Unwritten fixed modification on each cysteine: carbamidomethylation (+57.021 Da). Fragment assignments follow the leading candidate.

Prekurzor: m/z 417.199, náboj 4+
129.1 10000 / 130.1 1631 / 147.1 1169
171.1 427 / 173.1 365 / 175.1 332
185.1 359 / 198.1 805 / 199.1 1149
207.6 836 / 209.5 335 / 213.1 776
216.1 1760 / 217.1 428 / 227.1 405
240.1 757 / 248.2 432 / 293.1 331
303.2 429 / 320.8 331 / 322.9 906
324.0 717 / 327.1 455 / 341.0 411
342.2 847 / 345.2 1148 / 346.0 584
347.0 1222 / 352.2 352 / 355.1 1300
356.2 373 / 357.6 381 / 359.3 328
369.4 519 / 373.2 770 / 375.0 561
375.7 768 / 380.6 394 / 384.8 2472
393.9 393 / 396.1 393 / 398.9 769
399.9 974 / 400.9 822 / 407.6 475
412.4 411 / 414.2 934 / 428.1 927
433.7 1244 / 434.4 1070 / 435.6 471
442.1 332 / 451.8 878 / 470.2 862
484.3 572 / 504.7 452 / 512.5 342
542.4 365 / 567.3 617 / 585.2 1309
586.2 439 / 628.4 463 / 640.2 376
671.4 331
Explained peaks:
ion	m/z
y1 +K	147.1
y2 +T	248.2
y3 +P	345.2
y5 +KS(ph)	640.2
y7++ +PE	433.7
b2 +SK	216.1
b4 +PD	428.1
y1-H2O	129.1
y4-H3PO4	414.2
y4-H3PO4++	207.6
y5-H3PO4	542.4
y6-H3PO4	671.4
y7-H3PO4++	384.8
b2-H2O	198.1
b2-NH3	199.1
y11+++ or y12-H3PO4+++	451.8
Sequence: SKPDEKDPEKS(ph)PTK
P(correct): 98%
Could also be: none
Formula: C67H113N18O29P
Share of listed intensity explained: 46%
Bond coverage: 7 of 13
Source protein: Probable E3 ubiquitin-protein ligase HECTD4 (HECTD4, Q9Y4D8)
Position in protein: 3385-3398
Organism: Homo sapiens
Residues the ladder does not order: S1-K2, P3-D4, E5-D7, P8-E9, K10-S11

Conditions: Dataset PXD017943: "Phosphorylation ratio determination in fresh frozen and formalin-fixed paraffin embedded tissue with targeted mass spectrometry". The biological source of the sample is Homo sapiens. Conditions of this sample: material: fresh frozen brain tissue; clinical group: normal brain. Instrument = Orbitrap Fusion Lumos. Expect fragment mass errors of up to 0.5 m/z.